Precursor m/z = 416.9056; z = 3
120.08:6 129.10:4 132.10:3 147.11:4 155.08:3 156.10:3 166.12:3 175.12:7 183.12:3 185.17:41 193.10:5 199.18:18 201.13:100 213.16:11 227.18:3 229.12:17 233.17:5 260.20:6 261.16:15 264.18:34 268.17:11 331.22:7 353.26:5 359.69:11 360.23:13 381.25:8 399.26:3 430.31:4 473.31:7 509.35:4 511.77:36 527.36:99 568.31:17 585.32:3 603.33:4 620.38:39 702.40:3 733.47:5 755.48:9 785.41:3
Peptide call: IIGYGWLDRR - fairly high
Modifications: none; Mass error: +14.0 ppm; Order not fixed by the main ion series: G3-D8
Labelled peaks: 511.77 = y8^2+, 199.18 = a2, 568.31 = y9^2+, 331.22 = y2, 175.12 = y1, 227.18 = b2, 166.12 = y2^2+, 785.41 = y6-NH3

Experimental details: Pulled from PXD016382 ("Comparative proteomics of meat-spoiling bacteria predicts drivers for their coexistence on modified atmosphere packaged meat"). Experimental condition: material: bacterial cells; medium: meat simulation medium; time: exponential growth phase. Cleaved with trypsin. Fragmentation: HCD; instrument: Q Exactive HF-X.